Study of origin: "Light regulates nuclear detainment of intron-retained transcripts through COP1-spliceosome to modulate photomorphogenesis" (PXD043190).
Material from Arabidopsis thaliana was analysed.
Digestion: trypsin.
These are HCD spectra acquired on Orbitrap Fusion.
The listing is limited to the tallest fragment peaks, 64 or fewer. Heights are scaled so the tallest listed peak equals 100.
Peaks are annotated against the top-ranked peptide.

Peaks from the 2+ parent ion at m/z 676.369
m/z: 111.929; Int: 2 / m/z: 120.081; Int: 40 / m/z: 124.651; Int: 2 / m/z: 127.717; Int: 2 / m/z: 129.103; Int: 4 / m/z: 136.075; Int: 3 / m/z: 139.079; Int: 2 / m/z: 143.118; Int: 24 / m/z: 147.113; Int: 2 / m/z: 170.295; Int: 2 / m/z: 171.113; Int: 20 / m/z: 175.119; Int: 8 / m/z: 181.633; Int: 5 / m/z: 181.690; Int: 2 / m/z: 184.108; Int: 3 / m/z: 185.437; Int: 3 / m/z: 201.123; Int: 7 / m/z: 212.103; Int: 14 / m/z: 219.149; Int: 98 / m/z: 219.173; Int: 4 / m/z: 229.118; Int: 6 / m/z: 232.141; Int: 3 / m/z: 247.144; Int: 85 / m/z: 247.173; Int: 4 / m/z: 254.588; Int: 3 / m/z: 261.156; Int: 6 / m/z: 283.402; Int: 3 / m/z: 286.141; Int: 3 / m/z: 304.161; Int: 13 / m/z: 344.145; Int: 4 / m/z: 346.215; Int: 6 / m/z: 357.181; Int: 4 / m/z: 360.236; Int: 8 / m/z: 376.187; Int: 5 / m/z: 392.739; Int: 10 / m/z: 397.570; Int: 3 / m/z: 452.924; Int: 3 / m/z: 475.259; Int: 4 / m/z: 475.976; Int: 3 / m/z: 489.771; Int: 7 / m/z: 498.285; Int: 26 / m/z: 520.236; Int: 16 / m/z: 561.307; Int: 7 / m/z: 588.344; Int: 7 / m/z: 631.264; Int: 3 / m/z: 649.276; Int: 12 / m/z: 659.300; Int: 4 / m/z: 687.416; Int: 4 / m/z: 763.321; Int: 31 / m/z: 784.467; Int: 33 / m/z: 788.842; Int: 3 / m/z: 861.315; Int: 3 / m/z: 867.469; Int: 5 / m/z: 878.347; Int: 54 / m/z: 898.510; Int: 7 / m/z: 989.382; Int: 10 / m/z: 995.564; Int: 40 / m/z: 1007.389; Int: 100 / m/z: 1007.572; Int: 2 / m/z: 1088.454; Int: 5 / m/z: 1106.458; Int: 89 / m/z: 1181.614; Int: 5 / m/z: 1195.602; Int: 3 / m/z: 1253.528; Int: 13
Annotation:
- 129.103: y1-H2O
- 143.118: a2
- 147.113: y1
- 171.113: b2
- 286.141: internal-VAD
- 357.181: b4
- 360.236: y3
- 392.739: y7 2+
- 475.259: y4
- 489.771: y9-NH3 2+
- 498.285: y9 2+
- 588.344: y5
- 687.416: y6
- 784.467: y7
- 898.510: y8
- 995.564: y9
- 1181.614: y11
Call: AVADPNPVIDGRK (0.99)
Theoretical neutral mass: 1350.7256 Da | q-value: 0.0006